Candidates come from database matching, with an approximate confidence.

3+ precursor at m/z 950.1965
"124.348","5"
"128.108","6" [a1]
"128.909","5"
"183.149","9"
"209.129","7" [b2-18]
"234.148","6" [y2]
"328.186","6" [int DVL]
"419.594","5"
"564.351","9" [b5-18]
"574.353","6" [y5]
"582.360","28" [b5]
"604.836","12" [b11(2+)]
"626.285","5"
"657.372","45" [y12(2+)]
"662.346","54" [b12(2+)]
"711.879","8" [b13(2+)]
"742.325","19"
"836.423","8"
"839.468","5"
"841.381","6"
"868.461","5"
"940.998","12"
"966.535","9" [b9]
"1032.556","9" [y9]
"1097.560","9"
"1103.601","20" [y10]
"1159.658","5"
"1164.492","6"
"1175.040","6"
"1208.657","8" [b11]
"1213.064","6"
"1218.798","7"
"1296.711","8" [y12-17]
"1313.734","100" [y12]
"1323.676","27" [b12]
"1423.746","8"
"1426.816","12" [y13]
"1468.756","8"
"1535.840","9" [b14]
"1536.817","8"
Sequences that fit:
  (+42.01)-LAQKVPTADLEDVLPLAEDITNILSK (confidence 0.90)
Precursor error: +6.9 ppm | Matched intensity: 73% | From protein: Vitamin D-binding protein (GC, P02774) | Species: Homo sapiens | Residues whose order the peaks leave open: L1-V5, P6-D9, L10-E11, P15-L16, E18-T21, N22-L24, S25-K26

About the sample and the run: The biological source of the sample is Homo sapiens. Proteins were proteolysed with trypsin. Method used for fragmentation: HCD.